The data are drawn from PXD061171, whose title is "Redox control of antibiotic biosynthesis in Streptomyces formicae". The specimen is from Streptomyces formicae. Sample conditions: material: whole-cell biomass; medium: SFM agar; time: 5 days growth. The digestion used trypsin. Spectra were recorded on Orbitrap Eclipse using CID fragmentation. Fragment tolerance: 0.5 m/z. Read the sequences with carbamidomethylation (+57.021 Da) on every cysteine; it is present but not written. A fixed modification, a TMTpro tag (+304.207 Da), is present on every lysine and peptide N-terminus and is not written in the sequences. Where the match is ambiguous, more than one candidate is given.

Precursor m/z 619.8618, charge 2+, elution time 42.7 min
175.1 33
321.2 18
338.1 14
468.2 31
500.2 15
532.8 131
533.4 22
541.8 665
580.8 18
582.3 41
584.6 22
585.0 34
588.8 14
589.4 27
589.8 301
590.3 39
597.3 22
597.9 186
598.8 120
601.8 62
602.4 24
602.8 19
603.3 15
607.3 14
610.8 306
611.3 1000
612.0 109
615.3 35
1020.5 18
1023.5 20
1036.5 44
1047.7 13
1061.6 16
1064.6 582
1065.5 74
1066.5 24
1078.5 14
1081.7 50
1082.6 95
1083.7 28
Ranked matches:
#1 YRPTIER - high, 85%
#2 something else - very low, 15%
Chemical formula: C49[13C]7H92N14[15N]2O15
Theoretical neutral mass: 1237.7104 Da
Error: -1.1 ppm
Matched intensity: 46%
Bond coverage: 3 of 6
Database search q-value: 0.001
Precursor neutral mass: 1237.709 Da
Ions assigned: y1 (175.1); b1 (468.2); b6^2 (532.8); y5-H2O (597.3); b2-NH3 (607.3); p-H2O^2 (611.3); y5 (615.3); a6 (1036.5); b6 (1064.6); b6+i (1065.5)